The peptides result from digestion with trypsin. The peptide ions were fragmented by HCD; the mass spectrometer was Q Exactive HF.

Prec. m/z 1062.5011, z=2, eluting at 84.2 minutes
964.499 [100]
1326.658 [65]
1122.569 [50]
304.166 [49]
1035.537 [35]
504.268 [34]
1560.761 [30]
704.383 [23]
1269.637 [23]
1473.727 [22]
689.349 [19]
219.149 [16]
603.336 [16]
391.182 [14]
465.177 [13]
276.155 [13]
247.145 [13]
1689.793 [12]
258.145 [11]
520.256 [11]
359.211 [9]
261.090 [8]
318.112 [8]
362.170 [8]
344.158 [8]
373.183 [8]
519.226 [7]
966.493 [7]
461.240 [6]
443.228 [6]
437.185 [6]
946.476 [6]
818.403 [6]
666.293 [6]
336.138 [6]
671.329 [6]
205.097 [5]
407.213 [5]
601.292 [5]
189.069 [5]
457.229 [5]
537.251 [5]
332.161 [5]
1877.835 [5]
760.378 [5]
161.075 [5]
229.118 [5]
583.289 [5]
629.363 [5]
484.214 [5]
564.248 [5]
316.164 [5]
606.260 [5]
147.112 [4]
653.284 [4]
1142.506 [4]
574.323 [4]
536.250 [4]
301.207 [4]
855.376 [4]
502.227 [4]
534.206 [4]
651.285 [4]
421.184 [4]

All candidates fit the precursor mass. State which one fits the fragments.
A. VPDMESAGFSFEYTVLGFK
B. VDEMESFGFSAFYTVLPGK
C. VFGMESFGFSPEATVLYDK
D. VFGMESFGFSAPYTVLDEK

D
Count the b and y ions that match: 1 for A, 1 for B, 14 for C and 19 for D.

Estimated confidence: 99%
Marked peaks:
ion	m/z
y(1)+	147.112
y(2)+	276.155
y(3)+	391.182
y(4)+	504.268
y(5)+	603.336
y(6)+	704.383
y(8)+	964.499
y(9)+	1035.537
y(10)+	1122.569
y(11)+	1269.637
y(12)+	1326.658
y(13)+	1473.727
y(14)+	1560.761
y(15)+	1689.793
b(2)+	247.145
b(3)+	304.166
b(5)+	564.248
b(6)+	651.285
b(8)+	855.376
y(2)-H2O+	258.145
b(11)-H2O+	1142.506
a(2)+	219.149
a(5)+	536.250
int GM-CO	161.075
int GM	189.069
int FG	205.097
int LD	229.118
int ME	261.090
int GME	318.112
int APY	332.161
int FGM	336.138
int PYT-H2O	344.158
int PYT	362.170
int VLDE	457.229
int PYTV	461.240
int FGME	465.177
int PYTVL	574.323
int PYTVLD	689.349